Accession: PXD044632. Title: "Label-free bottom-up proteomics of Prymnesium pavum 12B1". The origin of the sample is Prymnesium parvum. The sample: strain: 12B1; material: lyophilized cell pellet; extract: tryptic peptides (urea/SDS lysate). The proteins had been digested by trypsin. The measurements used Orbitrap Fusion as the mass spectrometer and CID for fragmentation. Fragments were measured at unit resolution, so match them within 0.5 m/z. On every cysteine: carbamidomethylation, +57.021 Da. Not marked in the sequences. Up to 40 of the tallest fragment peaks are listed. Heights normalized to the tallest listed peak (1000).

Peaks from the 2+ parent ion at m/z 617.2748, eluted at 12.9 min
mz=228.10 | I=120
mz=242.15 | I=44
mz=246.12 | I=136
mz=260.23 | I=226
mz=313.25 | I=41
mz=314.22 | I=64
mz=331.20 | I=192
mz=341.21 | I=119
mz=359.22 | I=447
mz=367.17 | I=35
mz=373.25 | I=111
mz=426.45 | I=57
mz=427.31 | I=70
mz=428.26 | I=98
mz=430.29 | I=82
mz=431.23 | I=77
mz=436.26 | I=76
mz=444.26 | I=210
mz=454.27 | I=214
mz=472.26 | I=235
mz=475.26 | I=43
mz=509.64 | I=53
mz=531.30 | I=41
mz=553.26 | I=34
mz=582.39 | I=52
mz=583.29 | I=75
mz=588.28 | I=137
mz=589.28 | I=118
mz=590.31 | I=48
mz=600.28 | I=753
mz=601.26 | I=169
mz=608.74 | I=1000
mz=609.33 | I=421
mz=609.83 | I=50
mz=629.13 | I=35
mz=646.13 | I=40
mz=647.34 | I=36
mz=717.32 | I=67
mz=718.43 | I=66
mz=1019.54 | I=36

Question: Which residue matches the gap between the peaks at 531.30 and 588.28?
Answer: Here the gap is 56.98, a match for glycine (G) with its residue mass of 57.02.

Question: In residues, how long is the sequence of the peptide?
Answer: It has 11 residues.

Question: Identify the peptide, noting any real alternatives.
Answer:
  ESYHEGTPASR - 0.98

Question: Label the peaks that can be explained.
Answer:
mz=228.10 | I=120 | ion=none
mz=242.15 | I=44 | ion=none
mz=246.12 | I=136 | ion=none
mz=260.23 | I=226 | ion=none
mz=313.25 | I=41 | ion=none
mz=314.22 | I=64 | ion=none
mz=331.20 | I=192 | ion=none
mz=341.21 | I=119 | ion=none
mz=359.22 | I=447 | ion=y7^2
mz=367.17 | I=35 | ion=none
mz=373.25 | I=111 | ion=none
mz=426.45 | I=57 | ion=none
mz=427.31 | I=70 | ion=none
mz=428.26 | I=98 | ion=none
mz=430.29 | I=82 | ion=y4
mz=431.23 | I=77 | ion=none
mz=436.26 | I=76 | ion=none
mz=444.26 | I=210 | ion=none
mz=454.27 | I=214 | ion=none
mz=472.26 | I=235 | ion=none
mz=475.26 | I=43 | ion=none
mz=509.64 | I=53 | ion=none
mz=531.30 | I=41 | ion=y5
mz=553.26 | I=34 | ion=none
mz=582.39 | I=52 | ion=none
mz=583.29 | I=75 | ion=none
mz=588.28 | I=137 | ion=y6
mz=589.28 | I=118 | ion=none
mz=590.31 | I=48 | ion=none
mz=600.28 | I=753 | ion=none
mz=601.26 | I=169 | ion=none
mz=608.74 | I=1000 | ion=precursor-H2O^2
mz=609.33 | I=421 | ion=none
mz=609.83 | I=50 | ion=none
mz=629.13 | I=35 | ion=none
mz=646.13 | I=40 | ion=b5
mz=647.34 | I=36 | ion=none
mz=717.32 | I=67 | ion=y7
mz=718.43 | I=66 | ion=none
mz=1019.54 | I=36 | ion=none

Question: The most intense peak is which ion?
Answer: Ion precursor-H2O^2 is the peak at m/z 608.74: the whole peptide after loss of water.

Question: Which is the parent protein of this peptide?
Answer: Aldehyde-alcohol dehydrogenase (AB1Y20_021658, A0AB34JLU9), residues 692 to 702; the same sequence is also encoded elsewhere (other genes: 2).

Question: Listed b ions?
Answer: b5.